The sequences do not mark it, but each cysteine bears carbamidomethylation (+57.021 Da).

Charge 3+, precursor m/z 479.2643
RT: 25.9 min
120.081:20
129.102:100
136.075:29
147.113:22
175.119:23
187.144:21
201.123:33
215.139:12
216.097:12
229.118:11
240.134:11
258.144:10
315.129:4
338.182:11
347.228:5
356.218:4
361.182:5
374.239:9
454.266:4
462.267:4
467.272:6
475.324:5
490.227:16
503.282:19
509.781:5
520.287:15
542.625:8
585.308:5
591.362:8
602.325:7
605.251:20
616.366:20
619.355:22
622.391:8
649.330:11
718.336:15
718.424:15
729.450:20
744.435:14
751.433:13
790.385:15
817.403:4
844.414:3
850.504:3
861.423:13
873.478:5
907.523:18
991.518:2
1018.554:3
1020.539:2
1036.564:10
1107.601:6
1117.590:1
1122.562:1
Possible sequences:
1) LTNAEGVEFKLSK	99%
Mods: none | Formula: C64H106N16O21 | Calculated mass: 1434.7718 Da | Precursor mass error: -0.5 ppm | Explained intensity: 39% | Organism: Homo sapiens
Explained peaks:
120.081:20 "imm. F"
129.102:100 "y1-H2O"
136.075:29 "n/a"
147.113:22 "y1"
175.119:23 "n/a"
187.144:21 "a2"
201.123:33 "n/a"
215.139:12 "b2"
216.097:12 "n/a"
229.118:11 "n/a"
240.134:11 "n/a"
258.144:10 "n/a"
315.129:4 "int(NAE)"
338.182:11 "n/a"
347.228:5 "y3"
356.218:4 "n/a"
361.182:5 "n/a"
374.239:9 "n/a"
454.266:4 "y8++"
462.267:4 "n/a"
467.272:6 "n/a"
475.324:5 "y4"
490.227:16 "n/a"
503.282:19 "n/a"
509.781:5 "y9-H2O++"
520.287:15 "n/a"
542.625:8 "n/a"
585.308:5 "n/a"
591.362:8 "n/a"
602.325:7 "y11-H2O++"
605.251:20 "n/a"
616.366:20 "n/a"
619.355:22 "n/a"
622.391:8 "y5"
649.330:11 "n/a"
718.336:15 "n/a"
718.424:15 "n/a"
729.450:20 "n/a"
744.435:14 "n/a"
751.433:13 "y6"
790.385:15 "n/a"
817.403:4 "n/a"
844.414:3 "n/a"
850.504:3 "y7"
861.423:13 "n/a"
873.478:5 "n/a"
907.523:18 "y8"
991.518:2 "n/a"
1018.554:3 "y9-H2O"
1020.539:2 "n/a"
1036.564:10 "y9"
1107.601:6 "y10"
1117.590:1 "n/a"
1122.562:1 "n/a"

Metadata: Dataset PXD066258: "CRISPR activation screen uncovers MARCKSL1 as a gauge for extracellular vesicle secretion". The sample derives from Homo sapiens. Digestion was done with trypsin. MS2 fragmentation method: HCD.